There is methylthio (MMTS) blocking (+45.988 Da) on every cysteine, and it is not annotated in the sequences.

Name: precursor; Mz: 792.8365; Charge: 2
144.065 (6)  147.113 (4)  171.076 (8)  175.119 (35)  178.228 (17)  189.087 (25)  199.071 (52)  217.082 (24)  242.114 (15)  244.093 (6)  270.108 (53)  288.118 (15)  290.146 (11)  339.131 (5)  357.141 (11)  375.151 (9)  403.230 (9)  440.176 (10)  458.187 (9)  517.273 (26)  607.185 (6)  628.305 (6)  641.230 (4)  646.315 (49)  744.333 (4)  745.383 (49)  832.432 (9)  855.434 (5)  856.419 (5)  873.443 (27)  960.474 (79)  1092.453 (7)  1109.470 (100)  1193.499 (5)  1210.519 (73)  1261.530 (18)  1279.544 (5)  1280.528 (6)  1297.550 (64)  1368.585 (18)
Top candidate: DTASTCSQVENLDR
Reliability: firm
Modified residues: only the fixed ones; Elemental formula: C60H101N19O27S2; Monoisotopic mass: 1583.6556 Da; Matched intensity: 89%; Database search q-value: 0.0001; Source protein: Leucine-rich repeat and WD repeat-containing protein 1 (LRWD1, Q8BUI3); Species: Mus musculus; Measured neutral mass: 1583.658 Da
Peak labels:
175.119,y1
189.087,a2
199.071,b2-H2O
217.082,b2
244.093,internal EN
270.108,b3-H2O
288.118,b3
290.146,y2
357.141,b4-H2O
375.151,b4
403.230,y3
458.187,b5-H2O
517.273,y4
607.185,b6-H2O
628.305,y5-H2O
646.315,y5
745.383,y6
855.434,y7-H2O
856.419,y7-NH3
873.443,y7
960.474,y8
1092.453,y9-NH3
1109.470,y9
1193.499,y10-NH3
1210.519,y10
1279.544,y11-H2O
1280.528,y11-NH3
1297.550,y11
1368.585,y12

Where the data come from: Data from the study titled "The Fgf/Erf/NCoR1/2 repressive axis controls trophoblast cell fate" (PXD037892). The sample originates from Mus musculus. Recorded for this sample: strain: TSGFP trophoblast stem cell line; material: trophoblast stem cells; genotype: Tbl1x-3xFlag overexpression; treatment: PD0325901; dose: 3 µM; extract: anti-FLAG co-immunoprecipitation of nuclear extract, on-bead digest; method: Orbitrap Fusion Lumos. Proteolytic enzyme: trypsin. Which fragmentation method? HCD.